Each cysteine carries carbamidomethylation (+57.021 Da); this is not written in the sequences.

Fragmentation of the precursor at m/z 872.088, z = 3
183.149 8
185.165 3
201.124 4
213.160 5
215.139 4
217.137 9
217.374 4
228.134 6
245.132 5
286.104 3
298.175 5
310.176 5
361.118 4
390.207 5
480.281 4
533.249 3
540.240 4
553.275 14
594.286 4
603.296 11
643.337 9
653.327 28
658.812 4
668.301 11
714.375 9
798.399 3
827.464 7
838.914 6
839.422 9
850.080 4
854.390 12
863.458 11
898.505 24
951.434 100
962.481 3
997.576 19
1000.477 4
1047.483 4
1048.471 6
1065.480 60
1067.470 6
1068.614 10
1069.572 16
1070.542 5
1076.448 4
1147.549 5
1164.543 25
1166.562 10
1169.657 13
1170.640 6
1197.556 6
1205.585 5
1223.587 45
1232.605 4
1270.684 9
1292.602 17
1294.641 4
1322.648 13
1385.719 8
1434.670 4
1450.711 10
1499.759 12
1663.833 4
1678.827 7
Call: SDLSHLPISDTGVQVNPWDYSQR
Estimated probability: 99%
Modified residues: none | Theoretical neutral mass: 2613.2459 Da | Explained intensity: 59% | Protein's organism: Danio rerio | Cleavage: one end was not made by the enzyme | Residues whose order the peaks leave open: S1-H5, P7-I8, S9-T11, S21-R23
Interpreted peaks:
390.207 y3
553.275 y4
668.301 y5
854.390 y6
951.434 y7
1065.480 y8
533.249 y8^2
1164.543 y9
1292.602 y10
540.240 b5
653.327 b6
863.458 b8
1166.562 b11
1223.587 b12
1322.648 b13
1450.711 b14
1663.833 b16
1047.483 y8-H2O
1205.585 b12-H2O
603.296 b12-H2O^2
1147.549 b21-H2O^2
201.124 int(LS)
228.134 int(VQ)
298.175 int(PIS)

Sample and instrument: Sample: Danio rerio. Sample conditions: material: regenerating mandible tissue. Proteins were digested with trypsin. MS used: Q Exactive HF. Fragments with a clear isotope pattern were recalculated as singly charged ions.